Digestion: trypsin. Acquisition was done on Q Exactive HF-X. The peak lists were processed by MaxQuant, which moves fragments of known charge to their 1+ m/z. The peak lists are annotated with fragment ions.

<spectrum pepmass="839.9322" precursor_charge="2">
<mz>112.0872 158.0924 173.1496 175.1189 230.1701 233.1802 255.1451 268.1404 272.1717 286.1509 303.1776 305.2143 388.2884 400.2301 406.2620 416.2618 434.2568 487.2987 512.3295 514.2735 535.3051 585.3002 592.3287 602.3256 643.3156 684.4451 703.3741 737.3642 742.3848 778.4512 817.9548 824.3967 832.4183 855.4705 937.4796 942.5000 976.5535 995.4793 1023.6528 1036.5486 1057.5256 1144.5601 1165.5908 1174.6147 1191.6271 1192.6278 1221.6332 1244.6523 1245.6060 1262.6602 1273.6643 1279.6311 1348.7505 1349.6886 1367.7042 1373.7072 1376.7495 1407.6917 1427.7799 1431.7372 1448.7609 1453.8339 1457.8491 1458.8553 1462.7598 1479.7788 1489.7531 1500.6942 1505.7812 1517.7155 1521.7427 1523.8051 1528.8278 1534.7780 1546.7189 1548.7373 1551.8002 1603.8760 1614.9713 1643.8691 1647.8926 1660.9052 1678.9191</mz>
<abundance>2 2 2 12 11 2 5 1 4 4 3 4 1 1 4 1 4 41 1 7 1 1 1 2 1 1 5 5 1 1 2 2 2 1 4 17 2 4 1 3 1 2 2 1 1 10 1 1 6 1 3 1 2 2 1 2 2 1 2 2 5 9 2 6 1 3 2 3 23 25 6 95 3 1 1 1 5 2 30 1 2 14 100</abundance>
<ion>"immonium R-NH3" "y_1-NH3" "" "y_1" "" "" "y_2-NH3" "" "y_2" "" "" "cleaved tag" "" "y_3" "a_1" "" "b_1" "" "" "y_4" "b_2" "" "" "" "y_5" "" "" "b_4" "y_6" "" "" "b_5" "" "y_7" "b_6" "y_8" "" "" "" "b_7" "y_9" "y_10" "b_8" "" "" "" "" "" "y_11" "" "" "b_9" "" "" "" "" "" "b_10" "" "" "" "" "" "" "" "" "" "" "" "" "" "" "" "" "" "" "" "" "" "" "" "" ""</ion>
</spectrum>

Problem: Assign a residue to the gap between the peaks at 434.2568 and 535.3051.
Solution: Delta = 101.0483; match: threonine (T) (residue mass 101.0477).

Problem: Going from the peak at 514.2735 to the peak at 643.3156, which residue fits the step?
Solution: Spacing 129.0421 -> glutamate (E), residue mass 129.0426.

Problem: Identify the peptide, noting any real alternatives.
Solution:
  [TMTpro]-ETSDSLVENQPR (very strong, 99%)